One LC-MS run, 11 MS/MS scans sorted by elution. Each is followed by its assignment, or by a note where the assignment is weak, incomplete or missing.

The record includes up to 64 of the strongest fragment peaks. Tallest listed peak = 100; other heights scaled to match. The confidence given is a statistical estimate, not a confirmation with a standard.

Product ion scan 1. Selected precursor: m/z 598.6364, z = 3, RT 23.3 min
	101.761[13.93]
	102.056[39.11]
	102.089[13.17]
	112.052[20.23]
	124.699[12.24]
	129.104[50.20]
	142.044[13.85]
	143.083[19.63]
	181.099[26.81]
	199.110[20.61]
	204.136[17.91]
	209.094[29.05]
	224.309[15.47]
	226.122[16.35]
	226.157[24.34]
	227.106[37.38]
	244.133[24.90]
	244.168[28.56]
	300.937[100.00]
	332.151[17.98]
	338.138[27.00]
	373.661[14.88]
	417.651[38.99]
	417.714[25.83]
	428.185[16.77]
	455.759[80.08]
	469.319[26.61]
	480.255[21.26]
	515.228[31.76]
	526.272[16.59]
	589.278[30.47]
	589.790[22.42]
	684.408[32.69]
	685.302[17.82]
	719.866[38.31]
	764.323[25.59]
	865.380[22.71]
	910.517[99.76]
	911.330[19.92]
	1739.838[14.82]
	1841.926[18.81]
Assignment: QPEPENSTPESQPKPK at M+1, probability 0.90
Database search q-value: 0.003; Protein match: DNA-binding protein (KIJ07_04650, A0ABS7V3P8); Measured neutral mass: 1792.887 Da (M+1 peak)
Interpreted peaks:
y2 +PK	244.168
y4 +PK	469.319
y6 +SQ	684.408
y8 +PE	910.517
y8(2+)	455.759
y13(2+)	719.866
b2 +QP	226.122
y1-H2O	129.104
y2-H2O	226.157
b2-NH3	209.094
b3-NH3	338.138
b7-H2O	764.323
b8-H2O	865.380
int PENS	428.185
imm(E)	102.056

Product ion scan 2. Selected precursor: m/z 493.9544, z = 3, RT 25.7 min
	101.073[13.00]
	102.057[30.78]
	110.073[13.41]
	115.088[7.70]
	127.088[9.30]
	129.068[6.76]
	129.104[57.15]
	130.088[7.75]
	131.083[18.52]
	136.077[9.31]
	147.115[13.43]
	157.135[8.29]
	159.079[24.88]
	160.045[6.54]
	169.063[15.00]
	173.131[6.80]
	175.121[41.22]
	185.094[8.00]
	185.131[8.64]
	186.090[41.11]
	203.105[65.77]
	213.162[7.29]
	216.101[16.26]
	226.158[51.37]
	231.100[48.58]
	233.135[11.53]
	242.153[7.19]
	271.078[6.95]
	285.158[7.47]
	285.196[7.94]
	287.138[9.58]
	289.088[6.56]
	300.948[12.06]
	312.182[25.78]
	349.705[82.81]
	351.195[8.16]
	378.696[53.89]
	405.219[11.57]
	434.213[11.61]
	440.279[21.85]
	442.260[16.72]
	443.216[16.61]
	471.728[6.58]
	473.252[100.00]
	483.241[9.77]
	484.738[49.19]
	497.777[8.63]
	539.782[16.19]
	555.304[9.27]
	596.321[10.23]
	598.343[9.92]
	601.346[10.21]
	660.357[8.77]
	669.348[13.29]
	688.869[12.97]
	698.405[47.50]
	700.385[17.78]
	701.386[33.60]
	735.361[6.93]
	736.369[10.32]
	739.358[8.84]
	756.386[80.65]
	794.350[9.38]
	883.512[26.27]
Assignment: GQVLAQP[+15.9949]GSIKTHK, probability 0.35 / something else, probability 0.65
Measured neutral mass: 1478.841 Da
Interpreted peaks:
y1 +K	147.115
y8	883.512
y8(2+)	442.260
b2 +GQ	186.090
b3 +V	285.158
y1-H2O	129.104
y1-NH3	130.088
y9-NH3(2+)	497.777
b2-NH3	169.063
imm(Q)	101.073
imm(H)	110.073

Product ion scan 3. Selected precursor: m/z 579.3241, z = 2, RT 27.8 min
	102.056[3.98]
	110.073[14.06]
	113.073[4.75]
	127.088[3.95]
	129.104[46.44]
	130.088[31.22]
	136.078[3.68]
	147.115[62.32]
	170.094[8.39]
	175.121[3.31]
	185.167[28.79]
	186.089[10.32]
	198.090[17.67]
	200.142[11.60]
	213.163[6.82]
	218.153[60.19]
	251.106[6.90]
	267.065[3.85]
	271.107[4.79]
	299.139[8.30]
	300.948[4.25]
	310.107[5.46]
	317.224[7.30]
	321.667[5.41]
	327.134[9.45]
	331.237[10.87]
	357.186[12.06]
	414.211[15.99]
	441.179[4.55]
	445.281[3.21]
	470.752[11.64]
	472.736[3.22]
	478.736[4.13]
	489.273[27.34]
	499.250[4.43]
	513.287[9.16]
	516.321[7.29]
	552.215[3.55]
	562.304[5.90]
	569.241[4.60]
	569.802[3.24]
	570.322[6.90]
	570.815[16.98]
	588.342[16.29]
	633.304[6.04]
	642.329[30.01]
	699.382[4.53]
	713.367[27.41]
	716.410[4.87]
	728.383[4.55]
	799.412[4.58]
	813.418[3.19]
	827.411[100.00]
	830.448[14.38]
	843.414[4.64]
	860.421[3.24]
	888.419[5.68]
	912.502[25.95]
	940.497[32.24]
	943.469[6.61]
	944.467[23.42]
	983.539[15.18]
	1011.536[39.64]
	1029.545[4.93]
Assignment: [+57.0215]-RAEVEANLAK, probability 0.30 / RAE[+57.0215]VEANLAK, probability 0.20 / something else, probability 0.50
Measured neutral mass: 1156.634 Da
Interpreted peaks for the first candidate:
y1 +K	147.115
y2 +A	218.153
y3 +L	331.237
y4 +N	445.281
y5 +A	516.321
b3 +[+57.0215]-RAE	414.211
b4 +V	513.287
b5 +E	642.329
b5(2+)	321.667
b6 +A	713.367
b6(2+)	357.186
b7 +N	827.411
b8 +L	940.497
b8(2+)	470.752
b9 +A	1011.536
y1-H2O	129.104
y1-NH3	130.088
y2-H2O	200.142
a7	799.412
a8	912.502
a9	983.539
prec-H2O(2+)	570.322
prec-NH3(2+)	570.815
int AN	186.089
imm(E)	102.056

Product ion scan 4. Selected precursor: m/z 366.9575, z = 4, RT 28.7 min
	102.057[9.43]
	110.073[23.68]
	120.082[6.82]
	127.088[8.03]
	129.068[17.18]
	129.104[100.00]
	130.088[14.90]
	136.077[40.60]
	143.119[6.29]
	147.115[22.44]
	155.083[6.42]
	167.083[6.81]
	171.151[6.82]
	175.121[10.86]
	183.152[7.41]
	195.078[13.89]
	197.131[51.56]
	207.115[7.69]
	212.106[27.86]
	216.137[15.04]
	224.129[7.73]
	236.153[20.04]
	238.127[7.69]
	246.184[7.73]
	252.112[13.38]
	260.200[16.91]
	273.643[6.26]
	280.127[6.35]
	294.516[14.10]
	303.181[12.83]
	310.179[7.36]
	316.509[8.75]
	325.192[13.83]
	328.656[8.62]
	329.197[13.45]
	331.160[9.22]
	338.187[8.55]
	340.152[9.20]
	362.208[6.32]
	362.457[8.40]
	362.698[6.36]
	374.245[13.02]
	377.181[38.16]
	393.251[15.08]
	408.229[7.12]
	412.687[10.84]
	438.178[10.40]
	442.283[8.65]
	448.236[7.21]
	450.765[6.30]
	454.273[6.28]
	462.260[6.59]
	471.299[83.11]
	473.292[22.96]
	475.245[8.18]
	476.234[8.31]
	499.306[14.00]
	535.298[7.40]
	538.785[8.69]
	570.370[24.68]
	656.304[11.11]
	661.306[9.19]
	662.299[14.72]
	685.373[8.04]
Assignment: QINHADSKVPNLK at M+1, probability 0.80 / QIN[+0.9840]HADSKVPNLK, probability 0.05 / something else, probability 0.15
Protein match: DNA polymerase III polC-type (KII88_07480, A0AB35G0L3); Measured neutral mass: 1463.801 Da (M+1 peak)
Interpreted peaks for the first candidate:
y1 +K	147.115
y2 +L	260.200
y3 +N	374.245
y4 +P	471.299
y4(2+)	236.153
y5 +V	570.370
y7(2+) +SK	393.251
y8(2+) +D	450.765
y11(3+) +NHA	408.229
y1-H2O	129.104
y1-NH3	130.088
y4-NH3	454.273
b3-H2O	338.187
b4-H2O	475.245
b4-NH3	476.234
b4-H2O(2+)	238.127
b5-H2O(2+)	273.643
b6-NH3	662.299
b6-H2O(2+)	331.160
prec-H2O(4+)	362.208
int PNL	325.192
int NHAD	438.178
imm(H)	110.073
prec-H2O(4+) iso1	362.457

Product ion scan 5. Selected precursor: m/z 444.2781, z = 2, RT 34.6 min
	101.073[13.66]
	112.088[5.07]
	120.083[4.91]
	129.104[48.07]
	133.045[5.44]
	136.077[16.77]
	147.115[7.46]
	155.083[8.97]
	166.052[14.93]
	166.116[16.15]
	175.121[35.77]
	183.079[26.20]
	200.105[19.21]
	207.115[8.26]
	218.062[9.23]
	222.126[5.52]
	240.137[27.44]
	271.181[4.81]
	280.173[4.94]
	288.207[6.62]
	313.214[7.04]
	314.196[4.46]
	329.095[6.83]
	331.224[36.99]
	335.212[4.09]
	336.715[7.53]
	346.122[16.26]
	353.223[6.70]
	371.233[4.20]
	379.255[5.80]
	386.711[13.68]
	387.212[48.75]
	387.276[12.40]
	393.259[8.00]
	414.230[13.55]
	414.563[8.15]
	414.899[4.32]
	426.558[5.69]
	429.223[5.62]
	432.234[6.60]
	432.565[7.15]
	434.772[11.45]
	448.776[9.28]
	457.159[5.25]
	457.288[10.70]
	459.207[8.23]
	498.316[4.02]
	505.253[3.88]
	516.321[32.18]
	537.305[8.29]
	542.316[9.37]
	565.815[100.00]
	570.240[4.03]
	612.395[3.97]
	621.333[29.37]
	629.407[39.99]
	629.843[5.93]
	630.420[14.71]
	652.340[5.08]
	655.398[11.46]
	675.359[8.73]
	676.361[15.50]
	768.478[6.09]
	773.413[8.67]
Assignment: unknown
Measured neutral mass: 886.542 Da

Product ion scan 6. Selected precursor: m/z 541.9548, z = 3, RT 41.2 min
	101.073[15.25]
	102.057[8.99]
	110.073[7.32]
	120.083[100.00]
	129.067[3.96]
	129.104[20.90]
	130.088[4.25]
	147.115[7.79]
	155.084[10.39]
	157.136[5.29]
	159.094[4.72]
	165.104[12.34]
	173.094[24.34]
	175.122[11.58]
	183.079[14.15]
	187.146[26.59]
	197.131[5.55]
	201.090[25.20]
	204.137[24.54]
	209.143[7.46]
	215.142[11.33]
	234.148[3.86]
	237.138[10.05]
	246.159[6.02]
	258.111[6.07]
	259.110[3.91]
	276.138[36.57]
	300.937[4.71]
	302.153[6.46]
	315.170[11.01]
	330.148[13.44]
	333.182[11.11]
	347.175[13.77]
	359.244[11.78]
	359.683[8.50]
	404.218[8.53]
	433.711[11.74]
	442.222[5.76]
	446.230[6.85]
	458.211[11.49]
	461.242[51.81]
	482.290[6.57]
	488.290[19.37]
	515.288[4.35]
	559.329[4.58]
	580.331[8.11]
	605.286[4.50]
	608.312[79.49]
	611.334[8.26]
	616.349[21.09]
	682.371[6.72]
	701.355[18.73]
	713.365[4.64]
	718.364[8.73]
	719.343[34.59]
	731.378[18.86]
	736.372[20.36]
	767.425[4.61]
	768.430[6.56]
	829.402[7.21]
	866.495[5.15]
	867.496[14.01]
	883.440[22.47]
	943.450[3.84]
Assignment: KLLEN[+0.9840]DDLAEAVHR, probability 0.65 / something else, probability 0.35
Measured neutral mass: 1622.843 Da
Interpreted peaks:
y1 +R	175.122
y4 +AVH	482.290
y5 +E	611.334
y6 +A	682.371
b7	829.402
b4-NH3(2+)	234.148
imm(E)	102.057
imm(H)	110.073

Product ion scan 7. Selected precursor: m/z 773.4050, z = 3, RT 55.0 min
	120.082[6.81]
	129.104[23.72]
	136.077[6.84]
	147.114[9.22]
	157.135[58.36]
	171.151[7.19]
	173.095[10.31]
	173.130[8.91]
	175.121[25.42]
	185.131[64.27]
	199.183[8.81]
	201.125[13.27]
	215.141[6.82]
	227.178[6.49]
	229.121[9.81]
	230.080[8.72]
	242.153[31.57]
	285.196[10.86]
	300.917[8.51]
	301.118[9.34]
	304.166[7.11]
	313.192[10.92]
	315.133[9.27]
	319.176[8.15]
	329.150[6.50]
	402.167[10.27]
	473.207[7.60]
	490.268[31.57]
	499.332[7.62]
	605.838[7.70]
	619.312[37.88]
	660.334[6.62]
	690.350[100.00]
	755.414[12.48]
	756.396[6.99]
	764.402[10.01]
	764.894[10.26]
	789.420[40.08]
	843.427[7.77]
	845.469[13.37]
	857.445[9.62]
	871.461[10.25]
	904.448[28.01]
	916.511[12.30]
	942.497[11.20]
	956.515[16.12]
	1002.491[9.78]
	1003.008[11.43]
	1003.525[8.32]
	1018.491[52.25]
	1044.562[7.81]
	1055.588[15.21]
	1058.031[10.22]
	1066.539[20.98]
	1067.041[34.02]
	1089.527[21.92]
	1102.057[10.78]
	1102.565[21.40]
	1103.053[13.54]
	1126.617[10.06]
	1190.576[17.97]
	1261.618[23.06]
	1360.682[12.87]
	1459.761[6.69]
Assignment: IAGADEATKVVATANDVAESVER at M+2, probability 0.99
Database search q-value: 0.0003; Measured neutral mass: 2317.193 Da (M+2 peak)
Interpreted peaks:
y1 +R	175.121
y2 +E	304.166
y4 +SV	490.268
y5 +E	619.312
y6 +A	690.350
y7 +V	789.420
y8 +D	904.448
y9 +N	1018.491
y10 +A	1089.527
y11 +T	1190.576
y12 +A	1261.618
y13 +V	1360.682
y14 +V	1459.761
y21(2+)	1066.539
y22(2+) +A	1102.057
b2 +IA	185.131
b3 +G	242.153
b4 +A	313.192
b9	857.445
b10 +V	956.515
b11 +V	1055.588
b12 +A	1126.617
b16(2+)	764.402
y17-H2O(2+)	871.461
y21-NH3(2+)	1058.031
a2	157.135
a4	285.196
int AT	173.095
int VE-CO	201.125
int VE	229.121
int ND	230.080
int AND	301.118
int AGAD	315.133
int NDV	329.150
int TAND	402.167
y21(2+) iso1	1067.041
y22(2+) iso1	1102.565

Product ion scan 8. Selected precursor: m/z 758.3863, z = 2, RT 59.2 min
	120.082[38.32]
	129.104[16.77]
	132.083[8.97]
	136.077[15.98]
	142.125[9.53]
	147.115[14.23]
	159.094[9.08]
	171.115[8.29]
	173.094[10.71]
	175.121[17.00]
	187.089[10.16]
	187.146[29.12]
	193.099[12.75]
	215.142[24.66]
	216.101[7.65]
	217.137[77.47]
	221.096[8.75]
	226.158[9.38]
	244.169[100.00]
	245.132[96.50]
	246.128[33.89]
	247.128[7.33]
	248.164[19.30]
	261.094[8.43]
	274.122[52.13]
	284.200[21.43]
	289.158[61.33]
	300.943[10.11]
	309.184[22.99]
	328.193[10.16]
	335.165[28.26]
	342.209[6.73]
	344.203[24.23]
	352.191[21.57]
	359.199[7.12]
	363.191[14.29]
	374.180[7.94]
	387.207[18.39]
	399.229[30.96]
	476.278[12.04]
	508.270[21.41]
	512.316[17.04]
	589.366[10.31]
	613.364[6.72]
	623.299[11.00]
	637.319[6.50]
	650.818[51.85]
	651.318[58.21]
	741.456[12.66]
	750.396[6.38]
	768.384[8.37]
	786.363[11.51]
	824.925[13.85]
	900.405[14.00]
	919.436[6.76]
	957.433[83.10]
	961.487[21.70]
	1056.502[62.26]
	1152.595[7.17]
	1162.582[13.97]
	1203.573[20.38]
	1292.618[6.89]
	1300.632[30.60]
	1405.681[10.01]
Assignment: ITPFVGNYDFWR at M+1, probability 0.99
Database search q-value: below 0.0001; Measured neutral mass: 1514.758 Da (M+1 peak)
Interpreted peaks:
y1 +R	175.121
y3 +FW	508.270
y4 +D	623.299
y5 +Y	786.363
y6 +N	900.405
y7 +G	957.433
y8 +V	1056.502
y9 +F	1203.573
y10 +P	1300.632
y10(2+)	650.818
b2 +IT	215.142
a2	187.146
a3	284.200
int PFV	344.203
imm(F)	120.082
imm(Y)	136.077
imm(W)	159.094
y10(2+) iso1	651.318

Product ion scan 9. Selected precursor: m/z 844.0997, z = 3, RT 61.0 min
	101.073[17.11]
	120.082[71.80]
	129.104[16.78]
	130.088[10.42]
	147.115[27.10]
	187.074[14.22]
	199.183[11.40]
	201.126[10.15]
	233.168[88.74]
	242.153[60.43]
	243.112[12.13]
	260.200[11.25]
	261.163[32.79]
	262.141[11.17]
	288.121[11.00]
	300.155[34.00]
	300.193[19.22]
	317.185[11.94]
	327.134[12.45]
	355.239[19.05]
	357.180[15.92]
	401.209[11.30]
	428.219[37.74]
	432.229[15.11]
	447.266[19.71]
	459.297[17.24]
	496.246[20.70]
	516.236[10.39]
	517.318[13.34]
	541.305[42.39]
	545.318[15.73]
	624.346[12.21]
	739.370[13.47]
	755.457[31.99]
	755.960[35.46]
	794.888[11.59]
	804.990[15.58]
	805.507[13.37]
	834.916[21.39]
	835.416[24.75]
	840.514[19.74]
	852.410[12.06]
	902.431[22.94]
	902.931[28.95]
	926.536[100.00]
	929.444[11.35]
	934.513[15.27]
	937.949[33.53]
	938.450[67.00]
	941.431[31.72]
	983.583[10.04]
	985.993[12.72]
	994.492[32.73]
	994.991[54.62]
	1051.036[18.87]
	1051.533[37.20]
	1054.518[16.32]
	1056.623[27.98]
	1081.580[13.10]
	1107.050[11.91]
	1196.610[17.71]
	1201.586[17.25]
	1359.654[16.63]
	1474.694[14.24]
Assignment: ADIQLIATDLDGTFLSDDKSFDK at M+2, probability 0.99
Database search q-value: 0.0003; Protein match: HAD-IIB family hydrolase (KIJ07_00760, A0ABS7V1V7); Measured neutral mass: 2529.277 Da (M+2 peak)
Interpreted peaks:
y1 +K	147.115
y2 +D	262.141
y4 +SF	496.246
y5 +K	624.346
y6 +D	739.370
y8 +SD	941.431
y9 +L	1054.518
y10 +F	1201.586
y12 +GT	1359.654
y13 +D	1474.694
y16(2+) +TDL	902.431
y17(2+) +A	937.949
y18(2+) +I	994.492
y19(2+) +L	1051.036
b2 +AD	187.074
b3 +I	300.155
b4 +Q	428.219
b5 +L	541.305
y1-H2O	129.104
y1-NH3	130.088
y17-NH3(2+)	929.444
b20-H2O(2+)	1051.533
int ATD	288.121
int IQL	355.239
int DIQ	357.180
int IATD	401.209
imm(Q)	101.073
imm(F)	120.082
y16(2+) iso1	902.931
y17(2+) iso1	938.450
y18(2+) iso1	994.991

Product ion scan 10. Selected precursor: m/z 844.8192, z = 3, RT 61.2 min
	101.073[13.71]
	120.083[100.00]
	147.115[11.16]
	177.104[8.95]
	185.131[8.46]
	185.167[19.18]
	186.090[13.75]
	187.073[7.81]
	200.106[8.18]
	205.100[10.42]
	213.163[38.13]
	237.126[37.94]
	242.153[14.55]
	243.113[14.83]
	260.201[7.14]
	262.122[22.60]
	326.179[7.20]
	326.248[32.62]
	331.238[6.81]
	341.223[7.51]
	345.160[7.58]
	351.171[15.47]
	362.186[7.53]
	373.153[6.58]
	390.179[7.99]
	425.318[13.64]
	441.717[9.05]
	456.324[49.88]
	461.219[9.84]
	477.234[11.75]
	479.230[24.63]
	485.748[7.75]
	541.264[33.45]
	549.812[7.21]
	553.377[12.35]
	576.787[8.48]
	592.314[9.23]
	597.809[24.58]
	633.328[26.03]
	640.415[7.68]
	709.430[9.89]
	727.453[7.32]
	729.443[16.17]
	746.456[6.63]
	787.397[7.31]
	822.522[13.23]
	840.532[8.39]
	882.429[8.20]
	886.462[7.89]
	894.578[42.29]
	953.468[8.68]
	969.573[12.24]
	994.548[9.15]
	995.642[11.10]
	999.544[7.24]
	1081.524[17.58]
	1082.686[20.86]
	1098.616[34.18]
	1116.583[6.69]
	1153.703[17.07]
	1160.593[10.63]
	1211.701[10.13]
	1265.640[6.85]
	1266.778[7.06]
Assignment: LM[+15.9949]HAVNEAAQIALASTPDLLPVLK at M+1, probability 0.85 / something else, probability 0.15
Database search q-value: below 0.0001; Measured neutral mass: 2531.436 Da (M+1 peak)
Interpreted peaks:
y1 +K	147.115
y2 +L	260.201
y4 +PV	456.324
y8	894.578
y11 +AST	1153.703
y12 +L	1266.778
b8	882.429
b8(2+)	441.717
b9 +A	953.468
b9(2+)	477.234
b10 +Q	1081.524
b10(2+)	541.264
b11(2+) +I	597.809
b12 +A	1265.640
b12(2+)	633.328
imm(Q)	101.073

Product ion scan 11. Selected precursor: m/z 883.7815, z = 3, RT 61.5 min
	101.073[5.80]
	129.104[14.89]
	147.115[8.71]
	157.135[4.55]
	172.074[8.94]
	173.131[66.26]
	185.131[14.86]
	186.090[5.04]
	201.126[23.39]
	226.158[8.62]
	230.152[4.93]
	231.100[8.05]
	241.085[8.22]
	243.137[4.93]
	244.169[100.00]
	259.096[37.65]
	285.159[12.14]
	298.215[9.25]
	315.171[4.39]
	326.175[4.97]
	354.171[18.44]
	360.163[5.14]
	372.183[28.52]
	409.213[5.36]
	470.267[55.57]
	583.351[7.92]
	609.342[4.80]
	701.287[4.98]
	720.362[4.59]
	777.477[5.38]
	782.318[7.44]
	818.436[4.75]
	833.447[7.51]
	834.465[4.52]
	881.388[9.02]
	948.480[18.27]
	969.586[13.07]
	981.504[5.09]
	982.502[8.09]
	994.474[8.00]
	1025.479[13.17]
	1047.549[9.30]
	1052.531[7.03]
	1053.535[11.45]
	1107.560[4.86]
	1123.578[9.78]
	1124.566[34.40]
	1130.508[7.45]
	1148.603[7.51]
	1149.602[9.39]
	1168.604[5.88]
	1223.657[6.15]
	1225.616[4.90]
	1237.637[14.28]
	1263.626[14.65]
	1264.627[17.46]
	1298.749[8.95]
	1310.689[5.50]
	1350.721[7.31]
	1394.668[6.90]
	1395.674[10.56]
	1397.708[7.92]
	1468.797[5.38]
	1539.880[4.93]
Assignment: TVNGLEEIEEGQLLVN[-17.0265]GFDLHDPK, probability 0.35 / something else, probability 0.65
Measured neutral mass: 2648.323 Da
Interpreted peaks:
y1 +K	147.115
y2 +P	244.169
y5 +LHD	609.342
y9	1025.479
y11 +LV	1237.637
y12 +L	1350.721
b2 +TV	201.126
b3 +N	315.171
y1-H2O	129.104
y2-H2O	226.158
b13-NH3	1395.674
a2	173.131
int NGL	285.159
int LEE-H2O	354.171
int LEE	372.183
imm(Q)	101.073

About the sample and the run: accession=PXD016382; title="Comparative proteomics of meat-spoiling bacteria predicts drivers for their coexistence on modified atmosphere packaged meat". Sample conditions: material: bacterial cells; medium: meat simulation medium; time: exponential growth phase. The digesting enzyme was trypsin. Acquired on Q Exactive HF-X with HCD.